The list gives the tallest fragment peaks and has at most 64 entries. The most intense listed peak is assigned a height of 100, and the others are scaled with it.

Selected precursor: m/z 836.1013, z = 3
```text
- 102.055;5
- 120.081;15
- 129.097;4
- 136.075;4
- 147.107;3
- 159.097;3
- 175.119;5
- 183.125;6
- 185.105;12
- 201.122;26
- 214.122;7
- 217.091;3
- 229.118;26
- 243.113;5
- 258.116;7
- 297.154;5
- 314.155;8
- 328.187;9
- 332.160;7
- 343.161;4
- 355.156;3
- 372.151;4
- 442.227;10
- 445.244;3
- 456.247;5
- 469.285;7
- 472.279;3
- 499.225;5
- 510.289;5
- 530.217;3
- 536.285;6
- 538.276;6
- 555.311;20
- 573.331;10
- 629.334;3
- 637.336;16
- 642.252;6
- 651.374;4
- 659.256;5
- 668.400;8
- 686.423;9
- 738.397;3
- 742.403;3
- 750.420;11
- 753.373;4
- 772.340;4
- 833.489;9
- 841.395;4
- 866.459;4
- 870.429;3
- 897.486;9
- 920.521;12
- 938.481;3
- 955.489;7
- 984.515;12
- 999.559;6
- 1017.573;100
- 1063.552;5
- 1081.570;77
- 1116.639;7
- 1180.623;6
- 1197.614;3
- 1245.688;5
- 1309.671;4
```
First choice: DLVNLLSEANQEVPSFLTTIM[Oxidation]R (high, 99%)
Theoretical neutral mass: 2505.2785 Da
Mass error: +1.4 ppm
Assignments: 175.119 [y1], 536.285 [y4], 637.336 [y5], 750.420 [y6], 897.486 [y7], 984.515 [y8], 1081.570 [y9], 1180.623 [y10], 1309.671 [y11], 229.118 [b2], 328.187 [b3], 442.227 [b4], 555.311 [b5], 668.400 [b6], 1197.614 [b11], 686.423 [y6-CH4SO], 833.489 [y7-CH4SO], 920.521 [y8-CH4SO], 1017.573 [y9-CH4SO], 1063.552 [y9-H2O], 1116.639 [y10-CH4SO], 1245.688 [y11-CH4SO], 538.276 [b5-NH3], 651.374 [b6-NH3], 738.397 [b7-NH3], 866.459 [b8-H2O], 938.481 [b9-NH3], 201.122 [a2], 332.160 [PSF internal], 372.151 [NQE internal], 445.244 [PSFL internal], 102.055 [Imm-E], 120.081 [Imm-F]

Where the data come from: The digesting enzyme was trypsin.